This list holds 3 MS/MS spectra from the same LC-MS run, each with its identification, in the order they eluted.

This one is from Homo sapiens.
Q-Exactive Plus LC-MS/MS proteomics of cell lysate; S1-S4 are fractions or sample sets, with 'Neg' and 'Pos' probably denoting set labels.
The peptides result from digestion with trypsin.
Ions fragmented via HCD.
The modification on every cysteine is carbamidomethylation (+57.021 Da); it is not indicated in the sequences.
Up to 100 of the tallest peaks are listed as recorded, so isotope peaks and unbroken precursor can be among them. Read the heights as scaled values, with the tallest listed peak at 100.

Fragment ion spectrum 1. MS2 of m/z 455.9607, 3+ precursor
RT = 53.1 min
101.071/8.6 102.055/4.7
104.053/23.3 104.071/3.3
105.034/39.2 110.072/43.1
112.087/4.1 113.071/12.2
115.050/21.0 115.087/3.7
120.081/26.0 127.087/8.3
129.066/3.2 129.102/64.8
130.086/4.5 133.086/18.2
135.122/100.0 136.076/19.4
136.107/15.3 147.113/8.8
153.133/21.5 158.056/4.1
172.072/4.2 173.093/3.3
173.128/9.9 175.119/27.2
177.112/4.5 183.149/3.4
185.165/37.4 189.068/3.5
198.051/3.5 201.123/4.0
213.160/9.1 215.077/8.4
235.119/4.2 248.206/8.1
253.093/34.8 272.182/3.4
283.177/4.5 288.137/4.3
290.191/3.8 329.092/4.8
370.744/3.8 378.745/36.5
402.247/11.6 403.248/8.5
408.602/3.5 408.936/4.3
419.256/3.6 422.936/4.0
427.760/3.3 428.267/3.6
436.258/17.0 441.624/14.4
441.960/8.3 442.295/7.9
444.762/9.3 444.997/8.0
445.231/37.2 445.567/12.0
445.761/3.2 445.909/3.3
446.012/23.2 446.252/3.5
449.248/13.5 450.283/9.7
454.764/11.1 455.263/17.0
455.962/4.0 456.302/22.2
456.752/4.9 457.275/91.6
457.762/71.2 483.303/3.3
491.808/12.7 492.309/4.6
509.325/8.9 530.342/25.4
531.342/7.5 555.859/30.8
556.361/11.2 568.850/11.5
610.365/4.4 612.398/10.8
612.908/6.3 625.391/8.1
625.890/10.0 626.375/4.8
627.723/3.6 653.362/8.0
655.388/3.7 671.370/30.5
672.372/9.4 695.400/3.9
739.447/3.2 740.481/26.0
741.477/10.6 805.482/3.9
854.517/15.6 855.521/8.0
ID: (+43.01)-VLKKNPLKNLR - confident
Observed mass: 1364.860 Da
Fragment assignments:
- y1, 175.119
- y3, 402.247
- y4, 530.342
- y6, 740.481
- y6²⁺, 370.744
- y7, 854.517
- y7²⁺, 427.760
- y8²⁺, 491.808
- y9²⁺, 555.859
- y10²⁺, 612.398
- y10³⁺, 408.602
- y7-NH3²⁺, 419.256
- y8-NH3²⁺, 483.303
- a1, 115.087
- precursor-NH3³⁺, 450.283
- precursor³⁺, 455.962
- imm R-NH3, 112.087
- y10³⁺+i, 408.936
- y8²⁺+i, 492.309
- y4+i, 531.342
- y9²⁺+i, 556.361
- y7+i, 855.521

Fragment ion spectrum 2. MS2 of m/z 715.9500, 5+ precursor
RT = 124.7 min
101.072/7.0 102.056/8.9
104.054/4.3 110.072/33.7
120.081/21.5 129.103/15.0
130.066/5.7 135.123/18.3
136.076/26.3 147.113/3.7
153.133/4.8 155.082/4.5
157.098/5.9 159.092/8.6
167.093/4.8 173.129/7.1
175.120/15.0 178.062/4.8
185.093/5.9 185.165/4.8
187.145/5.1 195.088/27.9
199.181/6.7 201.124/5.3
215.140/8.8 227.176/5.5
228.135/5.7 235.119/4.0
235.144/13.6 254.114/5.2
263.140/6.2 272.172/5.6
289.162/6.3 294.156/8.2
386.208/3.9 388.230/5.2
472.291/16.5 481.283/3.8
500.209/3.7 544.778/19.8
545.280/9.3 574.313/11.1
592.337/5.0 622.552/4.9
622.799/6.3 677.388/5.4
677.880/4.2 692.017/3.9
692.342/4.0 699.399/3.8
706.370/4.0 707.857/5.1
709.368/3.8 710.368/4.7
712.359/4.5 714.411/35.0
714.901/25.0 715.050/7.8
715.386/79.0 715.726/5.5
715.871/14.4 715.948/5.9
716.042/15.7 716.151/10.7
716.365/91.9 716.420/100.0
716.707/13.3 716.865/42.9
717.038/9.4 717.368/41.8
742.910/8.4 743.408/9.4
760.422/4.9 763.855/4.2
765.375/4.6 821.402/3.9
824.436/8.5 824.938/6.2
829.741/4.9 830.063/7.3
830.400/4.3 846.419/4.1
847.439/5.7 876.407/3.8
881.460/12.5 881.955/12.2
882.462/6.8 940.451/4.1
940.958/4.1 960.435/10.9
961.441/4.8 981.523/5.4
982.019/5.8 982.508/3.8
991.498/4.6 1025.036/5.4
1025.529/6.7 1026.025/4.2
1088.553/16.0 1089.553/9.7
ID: GHVGQDRVDFGQTEPHTVLFHEPGSSSVWVGGR selected as M+1 - fairly confident
Observed mass: 3574.714 Da (M+1 peak)
Fragment assignments:
- y1, 175.120
- y3, 289.162
- y4, 388.230
- y5, 574.313
- y7, 760.422
- y8, 847.439
- y10, 991.498
- y11, 1088.553
- y11²⁺, 544.778
- y19²⁺, 1025.036
- b2, 195.088
- b3, 294.156
- b14²⁺, 763.855
- b19³⁺, 692.017
- b22³⁺, 829.741
- a2, 167.093
- precursor-NH3⁵⁺, 712.359
- imm Q, 101.072
- imm E, 102.056
- imm H, 110.072
- imm F, 120.081
- imm W, 159.092
- y11²⁺+i, 545.280
- y11+i, 1089.553

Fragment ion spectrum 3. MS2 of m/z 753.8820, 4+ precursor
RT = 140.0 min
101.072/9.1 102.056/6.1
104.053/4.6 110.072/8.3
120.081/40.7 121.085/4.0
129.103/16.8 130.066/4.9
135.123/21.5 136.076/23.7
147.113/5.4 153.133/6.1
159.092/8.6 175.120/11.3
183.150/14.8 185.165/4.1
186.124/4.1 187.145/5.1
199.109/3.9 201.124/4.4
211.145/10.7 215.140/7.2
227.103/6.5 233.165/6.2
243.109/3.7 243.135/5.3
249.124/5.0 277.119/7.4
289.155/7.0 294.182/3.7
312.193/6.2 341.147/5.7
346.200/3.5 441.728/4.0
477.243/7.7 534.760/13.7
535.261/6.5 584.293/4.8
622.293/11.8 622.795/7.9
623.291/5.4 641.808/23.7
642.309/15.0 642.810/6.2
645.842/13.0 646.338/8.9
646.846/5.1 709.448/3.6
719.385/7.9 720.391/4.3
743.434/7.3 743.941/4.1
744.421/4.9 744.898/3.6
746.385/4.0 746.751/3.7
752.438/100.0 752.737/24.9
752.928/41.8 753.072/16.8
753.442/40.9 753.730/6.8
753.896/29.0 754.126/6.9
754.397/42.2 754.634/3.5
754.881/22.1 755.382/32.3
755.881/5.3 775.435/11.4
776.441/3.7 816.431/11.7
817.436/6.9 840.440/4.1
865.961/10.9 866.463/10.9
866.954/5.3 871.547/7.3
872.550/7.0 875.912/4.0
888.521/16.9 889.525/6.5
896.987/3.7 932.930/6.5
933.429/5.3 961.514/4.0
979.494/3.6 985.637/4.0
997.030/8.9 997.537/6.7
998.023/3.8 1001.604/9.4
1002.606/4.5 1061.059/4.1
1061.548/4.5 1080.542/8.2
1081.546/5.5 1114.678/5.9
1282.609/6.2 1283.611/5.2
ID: (-17.03)-QAALKSHYADVDPENQNFLLESNLGKK - confident
Observed mass: 3011.499 Da
Fragment assignments:
- y1, 147.113
- y7, 775.435
- y8, 888.521
- y9, 1001.604
- y15²⁺, 865.961
- b7, 719.385
- b8²⁺, 441.728
- b9²⁺, 477.243
- b10²⁺, 534.760
- b11²⁺, 584.293
- b12, 1282.609
- b12²⁺, 641.808
- b16²⁺, 875.912
- b17²⁺, 932.930
- b17³⁺, 622.293
- y1-H2O, 129.103
- int. PEN, 341.147
- imm Q, 101.072
- imm E, 102.056
- imm H, 110.072
- imm F, 120.081
- imm Y, 136.076
- imm F+i, 121.085
- b10²⁺+i, 535.261
- b12²⁺+i, 642.309
- b12²⁺+2i, 642.810
- b7+i, 720.391
- y7+i, 776.441
- y15²⁺+i, 866.463
- y8+i, 889.525
- b17²⁺+i, 933.429
- y9+i, 1002.606
- b12+i, 1283.611